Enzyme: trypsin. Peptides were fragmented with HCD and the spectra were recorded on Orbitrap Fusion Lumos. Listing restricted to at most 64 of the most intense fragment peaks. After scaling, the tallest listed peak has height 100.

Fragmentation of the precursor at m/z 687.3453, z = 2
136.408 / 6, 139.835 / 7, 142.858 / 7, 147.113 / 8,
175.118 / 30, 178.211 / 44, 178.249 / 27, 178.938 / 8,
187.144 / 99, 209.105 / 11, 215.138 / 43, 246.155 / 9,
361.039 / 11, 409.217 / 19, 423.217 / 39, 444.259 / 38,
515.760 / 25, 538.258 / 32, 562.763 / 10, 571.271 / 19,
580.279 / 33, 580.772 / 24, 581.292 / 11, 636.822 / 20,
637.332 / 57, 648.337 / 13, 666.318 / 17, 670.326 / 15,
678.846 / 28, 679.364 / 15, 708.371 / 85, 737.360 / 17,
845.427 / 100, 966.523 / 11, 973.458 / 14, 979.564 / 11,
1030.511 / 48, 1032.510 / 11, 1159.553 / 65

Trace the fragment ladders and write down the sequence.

The 2+ precursor ion, m/z 687.3453, has neutral mass 1372.676 Da.

From the C-terminus, the y series, with water plus one proton (19.018) as its origin:
y1 175.118: +156.100 = R
y2 246.155: +71.037 = A
y3 409.217: +163.062 = Y
y4 538.258: +129.041 = E
y5 637.332: +99.074 = V
y6 708.371: +71.039 = A
y7 845.427: +137.056 = H
y9 1030.511: +185.084 = maybe A + N, or G + Q; order not shown
y10 1159.553: +129.042 = E
Intact peptide (MH+) less the final y ion: 214.13 = maybe L/I + T; order not shown

We read the b series from the N-terminus, starting from a proton (1.007):
b2 215.138: +214.131 = maybe L/I + T; order not shown
b? 666.318: +451.180 = a gap, not read here
b? 737.360: +71.042 = A

That gives (214.131 Da)E(185.084 Da)HAVEYAR; these steps do not settle the rest.

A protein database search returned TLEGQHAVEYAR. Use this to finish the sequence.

214.131: TL, 214.132 by calculation
185.084: GQ, 185.080 by calculation
Its calculated mass is 1372.674 Da, and the precursor gives 1372.676.

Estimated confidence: very strong, 99%
Peak identities: {"175.118": "y1", "187.144": "a2", "209.105": "internal-HA", "215.138": "b2", "246.155": "y2", "409.217": "y3", "423.217": "y7(2+)", "515.760": "y9(2+)", "538.258": "y4", "571.271": "y10-H2O(2+)", "580.279": "y10(2+)", "636.822": "y11(2+)", "637.332": "y5", "666.318": "b6", "708.371": "y6", "737.360": "b7", "845.427": "y7", "1030.511": "y9", "1159.553": "y10"}